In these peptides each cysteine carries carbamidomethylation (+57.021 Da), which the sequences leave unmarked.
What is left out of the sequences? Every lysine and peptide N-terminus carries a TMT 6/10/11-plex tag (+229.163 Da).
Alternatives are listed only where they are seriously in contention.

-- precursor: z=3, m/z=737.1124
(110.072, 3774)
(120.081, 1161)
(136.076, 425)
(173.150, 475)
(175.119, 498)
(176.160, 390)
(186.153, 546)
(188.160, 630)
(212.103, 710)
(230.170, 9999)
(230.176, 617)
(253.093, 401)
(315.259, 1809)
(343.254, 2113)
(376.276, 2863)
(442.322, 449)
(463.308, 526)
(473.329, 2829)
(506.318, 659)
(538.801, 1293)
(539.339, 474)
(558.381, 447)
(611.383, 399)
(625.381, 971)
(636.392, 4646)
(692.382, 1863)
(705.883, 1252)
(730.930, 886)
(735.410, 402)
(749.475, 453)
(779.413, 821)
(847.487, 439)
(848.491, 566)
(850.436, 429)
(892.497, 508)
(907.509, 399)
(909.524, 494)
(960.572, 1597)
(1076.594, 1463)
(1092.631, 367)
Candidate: IYADSLKPNIPYK
Chance of being right: 0.99
Next best: nothing close
Monoisotopic mass: 2208.3127 Da
Error: +1.2 ppm
Share of listed intensity explained: 60%
Bond coverage: 10 of 12
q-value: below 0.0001
Neutral mass: 2208.315 Da
Order not shown by the fragments: A3-D4, P8-N9
Peak annotations: Y immonium at 136.076; tag ion at 230.170; a1 at 315.259; b1 at 343.254; y1 at 376.276; b2 at 506.318; y2 at 539.339; SLK internal at 558.381; b7²⁺ at 625.381; y3 at 636.392; b4 at 692.382; b9²⁺ at 730.930; y4 at 749.475; b5 at 779.413; b6 at 892.497; y6 at 960.572

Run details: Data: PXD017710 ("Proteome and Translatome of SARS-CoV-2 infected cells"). The material is from Homo sapiens. Human cells were infected with SARS-CoV-2 and their proteome and translatome were profiled at 2, 6, 10 and 24 hours after infection. Samples were multiplexed with TMT labelling, with a bridge channel of control sample, and the pooled multiplex was fractionated by high-pH reversed-phase chromatography. Conditions of this sample: run type: fraction series; material: cells; fraction: 7. The protein sample was treated with trypsin for digestion. Mass spectrometer Q Exactive HF, fragmentation HCD.